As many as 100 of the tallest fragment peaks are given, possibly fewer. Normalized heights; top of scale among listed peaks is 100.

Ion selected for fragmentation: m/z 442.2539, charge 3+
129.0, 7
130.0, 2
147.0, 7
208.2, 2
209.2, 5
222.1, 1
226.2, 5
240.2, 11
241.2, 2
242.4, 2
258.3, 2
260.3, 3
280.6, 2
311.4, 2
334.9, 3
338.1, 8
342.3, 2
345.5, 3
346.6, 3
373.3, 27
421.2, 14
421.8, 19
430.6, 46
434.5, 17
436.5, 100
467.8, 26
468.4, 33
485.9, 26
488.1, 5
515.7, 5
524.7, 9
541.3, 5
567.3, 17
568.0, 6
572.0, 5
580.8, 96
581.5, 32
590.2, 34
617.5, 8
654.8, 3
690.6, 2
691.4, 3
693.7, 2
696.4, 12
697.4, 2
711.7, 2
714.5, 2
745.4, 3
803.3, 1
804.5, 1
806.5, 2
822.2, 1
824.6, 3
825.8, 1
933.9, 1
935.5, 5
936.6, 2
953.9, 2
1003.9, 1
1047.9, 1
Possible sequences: {"QPEKPKEDLLK": "confident"}
PTMs: none | Theoretical neutral mass: 1323.7398 Da | Error: +0.0 ppm | Measured neutral mass: 1323.740 Da
Explained peaks: {"y1": 147.0, "b2-H2O": 208.2, "b2-NH3": 209.2, "b2": 226.2, "y2": 260.3, "b3-NH3": 338.1, "y3": 373.3, "y7(2+)": 421.8, "parent-H2O(3+)": 436.5, "b8-H2O(2+)": 467.8, "y8(2+)": 485.9, "b9-H2O(2+) or b9-NH3(2+)": 524.7, "y9-H2O(2+)": 541.3, "b10-H2O(2+)": 580.8, "b10(2+)": 590.2, "y5": 617.5, "b6-NH3": 691.4, "y6": 745.4, "y7-H2O": 824.6, "b8-NH3": 935.5, "b8-NH3 iso1": 936.6}

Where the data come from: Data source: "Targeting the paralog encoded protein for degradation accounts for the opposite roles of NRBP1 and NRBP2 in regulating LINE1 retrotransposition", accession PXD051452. The sample was sourced from Homo sapiens. Experimental condition: strain: MCF-7; material: cells; extract: immunoprecipitate, in-gel trypsin digest. Digested with trypsin. MS2 resolution: low (0.5 m/z tolerance).